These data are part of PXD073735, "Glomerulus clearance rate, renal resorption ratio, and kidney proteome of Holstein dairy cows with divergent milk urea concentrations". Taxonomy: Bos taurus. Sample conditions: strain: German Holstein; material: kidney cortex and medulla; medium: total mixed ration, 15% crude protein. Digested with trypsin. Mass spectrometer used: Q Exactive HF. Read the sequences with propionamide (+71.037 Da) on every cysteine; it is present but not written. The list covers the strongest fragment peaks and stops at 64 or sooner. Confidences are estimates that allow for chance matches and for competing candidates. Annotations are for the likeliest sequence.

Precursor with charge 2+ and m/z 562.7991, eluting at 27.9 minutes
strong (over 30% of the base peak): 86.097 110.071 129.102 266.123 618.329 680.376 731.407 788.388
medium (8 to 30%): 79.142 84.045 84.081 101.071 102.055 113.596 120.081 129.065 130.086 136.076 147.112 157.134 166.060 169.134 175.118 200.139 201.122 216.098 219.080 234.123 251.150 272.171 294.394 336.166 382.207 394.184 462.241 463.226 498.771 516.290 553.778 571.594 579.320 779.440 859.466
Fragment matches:
  175.12 y1
  462.24 y3
  618.33 y5
  731.41 y6
  859.47 y7
  498.77 y8²⁺
  129.07 b2
  266.12 b3
  394.18 b4
  101.07 a2
  201.12 VT internal
  84.05 Q-NH3 immonium
  86.10 L/I immonium
  110.07 H immonium
Peptide: AGHQLGVTWR
Probability: 99%
Calculated mass: 1123.5887 Da
Share of listed intensity explained: 47%
Source protein: Small ribosomal subunit protein mS39 (PTCD3, Q2KI62)
Taxon: Bos taurus
Neutral mass: 1123.584 Da